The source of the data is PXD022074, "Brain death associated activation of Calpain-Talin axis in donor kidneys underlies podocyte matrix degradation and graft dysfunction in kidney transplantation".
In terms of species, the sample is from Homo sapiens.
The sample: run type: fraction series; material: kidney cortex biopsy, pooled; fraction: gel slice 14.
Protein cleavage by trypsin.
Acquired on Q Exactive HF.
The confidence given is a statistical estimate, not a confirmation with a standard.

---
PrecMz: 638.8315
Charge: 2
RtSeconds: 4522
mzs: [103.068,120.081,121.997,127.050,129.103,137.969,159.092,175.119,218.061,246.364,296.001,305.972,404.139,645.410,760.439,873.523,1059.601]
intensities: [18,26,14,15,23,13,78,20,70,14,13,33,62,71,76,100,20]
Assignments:
175.119 y1 +R
645.410 y5
760.439 y6 +D
873.523 y7 +L
1059.601 y8 +W
218.061 b2 +C[Carbamidomethyl]G
404.139 b3 +W
159.092 Imm-W
Likeliest peptide: C[Carbamidomethyl]GWLDLMILR
How sure: near certain, 99%
Modified residues: carbamidomethylation on C1
Chemical formula: C57H93N15O14S2
Theoretical neutral mass: 1275.6468 Da
Mass error: +1.3 ppm
Matched intensity: 75%
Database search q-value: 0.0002
Source protein: Adenylosuccinate synthetase isozyme 1 (ADSS1, Q8N142)
Location: 339-348
Neutral mass: 1275.648 Da